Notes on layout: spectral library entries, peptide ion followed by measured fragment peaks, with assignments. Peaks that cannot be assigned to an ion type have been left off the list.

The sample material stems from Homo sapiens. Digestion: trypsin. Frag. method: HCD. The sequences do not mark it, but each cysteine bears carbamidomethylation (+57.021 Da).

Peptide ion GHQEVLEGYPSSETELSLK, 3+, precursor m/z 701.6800
(102.055, 96) = Imm-E
(110.072, 173) = Imm-H
(129.103, 164) = y(1)-H2O
(130.087, 56) = y(1)-NH3
(136.076, 999) = Imm-Y
(147.113, 180) = y(1)
(157.098, 47) = internal PS-CO
(185.092, 148) = internal PS
(201.124, 44) = internal LS
(243.135, 38) = internal LE
(260.197, 35) = y(2)
(318.127, 100) = internal SET
(347.229, 55) = y(3)
(447.169, 117) = internal SETE
(452.188, 100) = b(4)
(545.786, 310) = y(10)²⁺
(551.261, 217) = b(5)
(664.340, 140) = b(6)
(690.407, 57) = y(6)
(793.383, 62) = b(7)
(819.449, 48) = y(7)
(850.404, 410) = b(8)
(906.482, 191) = y(8)
(985.477, 102) = a(9)
(993.506, 284) = y(9)
(1013.469, 278) = b(9)
(1072.538, 46) = y(10)-H2O
(1090.565, 507) = y(10)
Confidence: 99%

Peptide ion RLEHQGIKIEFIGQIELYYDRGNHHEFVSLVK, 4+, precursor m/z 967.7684
(110.073, 237) = Imm-H
(120.082, 531) = Imm-F
(129.104, 518) = y(1)-H2O
(136.077, 396) = Imm-Y
(147.115, 137) = y(1)
(233.167, 302) = internal FI-CO
(246.184, 135) = y(2)
(261.162, 243) = internal FI
(361.195, 174) = b(6)²⁺
(390.207, 122) = internal IEF
(399.241, 212) = b(3)
(446.303, 284) = y(4)
(481.784, 378) = b(8)²⁺
(529.325, 359) = b(9)-H2O²⁺
(536.302, 390) = b(4)
(602.850, 474) = b(10)²⁺
(664.360, 329) = b(5)
(676.386, 350) = b(11)²⁺
(692.432, 192) = y(6)
(721.383, 206) = b(6)
(732.928, 612) = b(12)²⁺
(761.436, 146) = b(13)²⁺
(806.473, 259) = a(7)
(817.452, 136) = b(7)-NH3
(825.467, 210) = b(14)²⁺
(834.467, 999) = b(7)
(932.480, 159) = y(15)²⁺
(958.539, 136) = y(8)
(959.539, 142) = y(8) M+1
(962.560, 174) = b(8)
(1053.540, 314) = y(17)²⁺
(1110.075, 234) = y(18)²⁺
(1174.108, 138) = y(19)²⁺
(1202.621, 766) = y(20)²⁺
(1259.161, 256) = y(21)²⁺
(1332.692, 193) = y(22)²⁺
(1397.224, 190) = y(23)²⁺
(1397.715, 611) = y(23)²⁺ M+1
(1453.764, 120) = y(24)²⁺
Confidence: 99%